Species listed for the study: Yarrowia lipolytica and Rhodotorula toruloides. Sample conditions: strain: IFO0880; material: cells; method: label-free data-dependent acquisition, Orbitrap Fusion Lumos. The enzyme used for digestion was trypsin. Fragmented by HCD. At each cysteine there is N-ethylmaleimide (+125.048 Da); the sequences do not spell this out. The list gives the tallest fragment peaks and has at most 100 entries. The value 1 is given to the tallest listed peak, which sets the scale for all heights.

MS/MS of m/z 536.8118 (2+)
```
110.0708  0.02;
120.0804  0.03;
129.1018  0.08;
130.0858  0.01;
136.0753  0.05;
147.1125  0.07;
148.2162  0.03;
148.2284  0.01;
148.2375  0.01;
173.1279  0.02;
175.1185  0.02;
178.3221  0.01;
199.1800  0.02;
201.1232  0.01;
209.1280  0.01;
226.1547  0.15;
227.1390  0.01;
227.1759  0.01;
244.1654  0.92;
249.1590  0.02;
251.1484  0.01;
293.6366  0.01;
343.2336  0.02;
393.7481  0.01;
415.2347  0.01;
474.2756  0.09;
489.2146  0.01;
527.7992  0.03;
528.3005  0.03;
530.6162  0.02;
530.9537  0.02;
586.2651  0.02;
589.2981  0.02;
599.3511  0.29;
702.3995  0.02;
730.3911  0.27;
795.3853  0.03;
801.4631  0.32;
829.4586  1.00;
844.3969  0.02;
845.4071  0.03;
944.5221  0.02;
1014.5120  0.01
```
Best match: RTLIDMVPK (very strong)
Molecular formula: C47H85N13O13S | Precursor mass error: -1.9 ppm | Matched intensity: 87% | Backbone bonds with an ion: 5 of 8 | Observed mass: 1071.609 Da
Marked peaks: 147.11: y1+, 244.17: y2+, 343.23: y3+, 474.28: y4+, 589.30: y5+, 599.35: b5+, 730.39: b6+, 829.46: b7+, 415.23: b7++, 129.10: y1-H2O+, 130.09: y1-NH3+, 226.15: y2-H2O+, 227.14: y2-NH3+, 702.40: a6+, 801.46: a7+, 528.30: precursor-NH3++, 199.18: int LI-CO, 227.18: int LI